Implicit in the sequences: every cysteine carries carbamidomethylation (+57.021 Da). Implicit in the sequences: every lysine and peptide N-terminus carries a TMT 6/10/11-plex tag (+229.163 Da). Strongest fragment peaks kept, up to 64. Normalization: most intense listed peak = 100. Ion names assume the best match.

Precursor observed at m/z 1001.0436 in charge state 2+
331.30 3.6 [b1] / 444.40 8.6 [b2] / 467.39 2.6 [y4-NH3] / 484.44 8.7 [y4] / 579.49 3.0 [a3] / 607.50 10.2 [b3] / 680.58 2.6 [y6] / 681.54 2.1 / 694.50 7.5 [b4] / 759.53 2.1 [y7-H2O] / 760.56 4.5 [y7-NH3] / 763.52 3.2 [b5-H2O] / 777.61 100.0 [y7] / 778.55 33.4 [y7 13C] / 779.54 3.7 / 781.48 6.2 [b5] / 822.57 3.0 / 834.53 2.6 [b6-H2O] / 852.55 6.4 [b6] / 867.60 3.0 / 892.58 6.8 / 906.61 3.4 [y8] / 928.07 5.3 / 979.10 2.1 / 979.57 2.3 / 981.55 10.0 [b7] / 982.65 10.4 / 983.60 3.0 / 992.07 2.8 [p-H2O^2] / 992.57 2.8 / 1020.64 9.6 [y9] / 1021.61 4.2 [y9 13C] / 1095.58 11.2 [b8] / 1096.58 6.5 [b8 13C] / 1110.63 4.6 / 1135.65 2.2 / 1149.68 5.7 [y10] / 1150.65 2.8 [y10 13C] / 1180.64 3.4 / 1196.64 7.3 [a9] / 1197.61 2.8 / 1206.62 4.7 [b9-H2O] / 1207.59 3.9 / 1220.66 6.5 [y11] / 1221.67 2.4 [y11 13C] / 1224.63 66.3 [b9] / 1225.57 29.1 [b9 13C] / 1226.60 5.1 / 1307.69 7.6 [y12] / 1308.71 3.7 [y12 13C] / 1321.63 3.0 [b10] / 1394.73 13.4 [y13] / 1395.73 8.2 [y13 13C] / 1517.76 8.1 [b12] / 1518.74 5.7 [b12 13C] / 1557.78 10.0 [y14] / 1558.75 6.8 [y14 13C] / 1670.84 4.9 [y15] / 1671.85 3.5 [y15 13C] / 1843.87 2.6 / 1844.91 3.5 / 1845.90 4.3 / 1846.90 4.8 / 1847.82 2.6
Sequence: TLYSSAENEPPVPLVR
Reliability: 99%
Alternative assignments: nothing close
Formula: C87[13C]4H146N21[15N]O28 | Calculated monoisotopic mass: 2000.0781 Da | Error: -2.7 ppm | From protein: Carbonic anhydrase 3 (CA3, Q3SZX4) | Residues: 227-242 | Precursor neutral mass: 2000.073 Da | Order not fixed by the main ion series: P11-V12, P13-R16

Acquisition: The study's record names Homo sapiens and Bos taurus. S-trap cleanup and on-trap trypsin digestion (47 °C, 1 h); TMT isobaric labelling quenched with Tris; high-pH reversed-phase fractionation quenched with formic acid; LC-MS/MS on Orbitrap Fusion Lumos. Digestion enzyme: trypsin. MS/MS on Orbitrap Fusion Lumos, fragmentation by CID. Fragment tolerance: 0.5 m/z.